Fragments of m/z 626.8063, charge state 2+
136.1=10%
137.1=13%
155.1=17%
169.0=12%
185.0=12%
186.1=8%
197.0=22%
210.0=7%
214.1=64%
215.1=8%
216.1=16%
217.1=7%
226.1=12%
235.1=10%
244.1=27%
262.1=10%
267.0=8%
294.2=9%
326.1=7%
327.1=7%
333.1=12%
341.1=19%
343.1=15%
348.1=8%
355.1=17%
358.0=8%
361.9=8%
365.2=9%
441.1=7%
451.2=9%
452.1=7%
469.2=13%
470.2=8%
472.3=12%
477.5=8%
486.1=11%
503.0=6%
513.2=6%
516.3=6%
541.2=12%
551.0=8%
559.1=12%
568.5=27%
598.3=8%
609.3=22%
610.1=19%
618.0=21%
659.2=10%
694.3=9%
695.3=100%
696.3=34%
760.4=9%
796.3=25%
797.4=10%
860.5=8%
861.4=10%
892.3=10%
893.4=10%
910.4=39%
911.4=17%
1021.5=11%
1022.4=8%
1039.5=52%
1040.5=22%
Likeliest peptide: VNENTPEQWK[Label:13C(6)15N(2)]
P(correct): 99%
PTMs: a heavy SILAC label on K10
Calculated monoisotopic mass: 1251.5975 Da
Source protein: H/ACA ribonucleoprotein complex subunit CBF5 (CBF5, P33322)
Protein positions: 374-383
Order not shown by the fragments: V1-N2
Assignments: y1 (155.1), y2 (341.1), y3 (469.2), y4 (598.3), y5 (695.3), y5^2 (348.1), y6 (796.3), y7 (910.4), y8 (1039.5), b2 (214.1), b3 (343.1), y1-H2O (137.1), y3-H2O (451.2), y7-H2O (892.3), y7-NH3 (893.4), y8-H2O (1021.5), b2-NH3 (197.0), b3-NH3 (326.1), b5-NH3 (541.2), parent-H2O^2 (618.0), y5 isotope (696.3), y6 isotope (797.4), y7 isotope (911.4), y8 isotope (1040.5)

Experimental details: Derived from Saccharomyces cerevisiae. Proteins were subjected to digestion with trypsin. These are HCD spectra acquired on Orbitrap Fusion. Fragment m/z values are accurate only to about 0.5.